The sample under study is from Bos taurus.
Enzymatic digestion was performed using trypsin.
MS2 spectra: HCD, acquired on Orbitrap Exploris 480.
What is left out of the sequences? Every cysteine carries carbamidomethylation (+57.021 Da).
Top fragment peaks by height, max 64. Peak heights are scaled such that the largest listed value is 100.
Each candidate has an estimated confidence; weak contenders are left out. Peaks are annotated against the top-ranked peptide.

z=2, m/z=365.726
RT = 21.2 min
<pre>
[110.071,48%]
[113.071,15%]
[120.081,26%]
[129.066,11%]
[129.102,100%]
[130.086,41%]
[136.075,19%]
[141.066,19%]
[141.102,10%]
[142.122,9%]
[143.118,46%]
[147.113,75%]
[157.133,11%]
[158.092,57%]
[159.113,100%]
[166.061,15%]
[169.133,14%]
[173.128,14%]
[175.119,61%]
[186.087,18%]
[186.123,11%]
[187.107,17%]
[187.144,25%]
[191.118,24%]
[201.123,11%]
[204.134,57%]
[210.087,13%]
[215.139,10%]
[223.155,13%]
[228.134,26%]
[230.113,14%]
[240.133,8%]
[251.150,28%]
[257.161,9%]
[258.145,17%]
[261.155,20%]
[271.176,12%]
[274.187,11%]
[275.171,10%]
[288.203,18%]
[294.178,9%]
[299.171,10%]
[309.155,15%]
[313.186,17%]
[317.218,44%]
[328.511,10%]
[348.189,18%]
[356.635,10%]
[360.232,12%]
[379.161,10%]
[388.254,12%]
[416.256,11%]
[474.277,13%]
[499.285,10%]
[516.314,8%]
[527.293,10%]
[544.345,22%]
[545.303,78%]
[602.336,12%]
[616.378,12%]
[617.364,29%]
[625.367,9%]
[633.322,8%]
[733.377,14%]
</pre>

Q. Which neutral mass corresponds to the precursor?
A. Subtract 1.00728 from the m/z and multiply the result by 2: 729.437 Da.

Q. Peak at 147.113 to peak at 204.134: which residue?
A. The residue matching the gap of 57.021 is glycine (G), residue mass 57.021.

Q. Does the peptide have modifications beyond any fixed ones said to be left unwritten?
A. Modifications to report: none.

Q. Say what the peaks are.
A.
147.11 → y1 +K
204.13 → y2 +G
317.22 → y3 +L
388.25 → y4 +A
516.31 → y6 +AG
617.36 → y7 +T
215.14 → b2 +IT
129.10 → y1-H2O
130.09 → y1-NH3
186.12 → y2-H2O
187.11 → y2-NH3
499.29 → y6-NH3
187.14 → a2
230.11 → TAG internal
299.17 → GALG internal
313.19 → AGAL internal

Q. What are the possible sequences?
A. ITAGALGK (confident, 99%)